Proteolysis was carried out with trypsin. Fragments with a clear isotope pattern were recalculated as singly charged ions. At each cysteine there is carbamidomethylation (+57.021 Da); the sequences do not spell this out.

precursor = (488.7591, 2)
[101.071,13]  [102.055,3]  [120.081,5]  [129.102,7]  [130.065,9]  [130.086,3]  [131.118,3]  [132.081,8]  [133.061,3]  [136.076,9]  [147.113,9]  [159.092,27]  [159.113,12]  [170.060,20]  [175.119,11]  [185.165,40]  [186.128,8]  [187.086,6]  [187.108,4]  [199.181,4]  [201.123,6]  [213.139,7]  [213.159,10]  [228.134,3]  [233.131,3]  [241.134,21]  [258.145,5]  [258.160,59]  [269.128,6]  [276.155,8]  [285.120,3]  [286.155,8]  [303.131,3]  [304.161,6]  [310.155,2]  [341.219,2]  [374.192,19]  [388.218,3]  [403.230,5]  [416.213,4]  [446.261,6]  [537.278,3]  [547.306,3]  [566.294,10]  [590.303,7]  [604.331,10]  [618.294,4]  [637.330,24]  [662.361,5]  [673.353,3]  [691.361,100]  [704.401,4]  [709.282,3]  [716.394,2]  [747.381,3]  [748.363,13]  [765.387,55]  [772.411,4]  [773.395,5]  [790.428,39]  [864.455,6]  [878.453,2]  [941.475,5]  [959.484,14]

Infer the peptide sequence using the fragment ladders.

Given a precursor m/z of 488.7591 and a charge of 2+, the neutral mass equals 975.504 Da.

y ions: C-terminus first, starting mass water plus a proton (19.018):
y1 147.113: +128.095 = K
y2 276.155: +129.042 = E
y4 446.261: +170.106 = tentatively A + V, or G + L/I, order unknown
y5 547.306: +101.045 = T
y6 604.331: +57.025 = G
y7 691.361: +87.030 = S
y8 790.428: +99.067 = V
What remains between the final y ion and the whole peptide (MH+)? 186.08 = W

From these steps alone: WVSGT<170.106>EK.

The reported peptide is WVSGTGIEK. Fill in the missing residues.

170.106: GI, 170.106 by calculation
Its calculated mass is 975.503 Da, and the precursor gives 975.504.

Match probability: 0.99
Annotated peaks: E immonium 102.055, y1-H2O 129.102, y1-NH3 130.086, y1 147.113, W immonium 159.092, VS-CO internal 159.113, VS internal 187.108, y2-H2O 258.145, a2 258.160, y2 276.155, b2 286.155, SGTG internal 303.131, y4 446.261, y5 547.306, y6 604.331, y7-H2O 673.353, y7 691.361, y8 790.428